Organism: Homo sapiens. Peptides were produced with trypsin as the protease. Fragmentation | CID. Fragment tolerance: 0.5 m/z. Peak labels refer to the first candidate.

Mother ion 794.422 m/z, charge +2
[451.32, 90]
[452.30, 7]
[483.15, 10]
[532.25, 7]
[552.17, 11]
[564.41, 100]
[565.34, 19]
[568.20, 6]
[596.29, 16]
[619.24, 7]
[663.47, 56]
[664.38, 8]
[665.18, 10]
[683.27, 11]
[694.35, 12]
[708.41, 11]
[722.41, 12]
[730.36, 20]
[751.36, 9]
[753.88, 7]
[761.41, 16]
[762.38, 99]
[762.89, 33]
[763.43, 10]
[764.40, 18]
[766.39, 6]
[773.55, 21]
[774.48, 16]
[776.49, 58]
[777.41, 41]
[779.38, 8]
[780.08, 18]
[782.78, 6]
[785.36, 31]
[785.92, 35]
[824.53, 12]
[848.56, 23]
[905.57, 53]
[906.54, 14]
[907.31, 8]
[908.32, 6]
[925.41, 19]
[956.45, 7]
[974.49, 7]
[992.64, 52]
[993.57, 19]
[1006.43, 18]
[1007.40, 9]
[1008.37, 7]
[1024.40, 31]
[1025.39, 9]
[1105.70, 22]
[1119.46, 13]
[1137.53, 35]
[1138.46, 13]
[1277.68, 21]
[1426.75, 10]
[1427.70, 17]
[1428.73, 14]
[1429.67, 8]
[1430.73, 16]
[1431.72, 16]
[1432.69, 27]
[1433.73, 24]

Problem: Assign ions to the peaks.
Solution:
451.32	y1
564.41	y2
663.47	y3
848.56	y5
905.57	y6
992.64	y7
1105.70	y8
1277.68	y10
483.15	b4
596.29	b5
683.27	b6
925.41	b9
1024.40	b10
1137.53	b11
773.55	y4-H2O
974.49	y7-H2O
665.18	b6-H2O
779.38	b8-H2O
1006.43	b10-H2O
1119.46	b11-H2O
568.20	a5
785.36	parent-H2O(2+)
452.30	y1+i
565.34	y2+i
664.38	y3+i
906.54	y6+i
993.57	y7+i
1025.39	b10+i
1138.46	b11+i

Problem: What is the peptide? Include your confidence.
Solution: YM[Oxidation]GDLSGGQVLK[TMTpro] 99%

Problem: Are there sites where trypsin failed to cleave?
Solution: Missed cleavages: none.